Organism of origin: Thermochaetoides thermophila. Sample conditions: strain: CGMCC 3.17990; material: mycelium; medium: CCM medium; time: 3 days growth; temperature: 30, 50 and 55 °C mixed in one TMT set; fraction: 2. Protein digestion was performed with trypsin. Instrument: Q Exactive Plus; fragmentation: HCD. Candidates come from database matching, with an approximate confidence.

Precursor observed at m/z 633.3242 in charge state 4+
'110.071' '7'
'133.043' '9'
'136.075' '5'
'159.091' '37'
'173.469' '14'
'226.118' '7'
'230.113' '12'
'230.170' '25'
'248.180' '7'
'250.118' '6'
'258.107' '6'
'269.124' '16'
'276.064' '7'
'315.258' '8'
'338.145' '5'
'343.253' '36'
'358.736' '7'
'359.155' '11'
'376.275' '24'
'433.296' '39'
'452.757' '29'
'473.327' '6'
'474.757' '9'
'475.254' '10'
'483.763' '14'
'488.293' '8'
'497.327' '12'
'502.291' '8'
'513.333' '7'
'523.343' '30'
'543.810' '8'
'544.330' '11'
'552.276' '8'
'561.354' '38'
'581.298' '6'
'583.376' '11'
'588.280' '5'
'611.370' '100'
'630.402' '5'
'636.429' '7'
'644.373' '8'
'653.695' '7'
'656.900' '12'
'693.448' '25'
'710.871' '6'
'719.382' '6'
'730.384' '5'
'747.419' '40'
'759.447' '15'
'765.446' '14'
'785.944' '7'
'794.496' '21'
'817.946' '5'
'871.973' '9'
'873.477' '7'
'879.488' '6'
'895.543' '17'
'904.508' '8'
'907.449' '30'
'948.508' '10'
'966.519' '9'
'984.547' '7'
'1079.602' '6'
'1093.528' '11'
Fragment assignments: none
Proposed peptide: none found
Observed mass: 2529.268 Da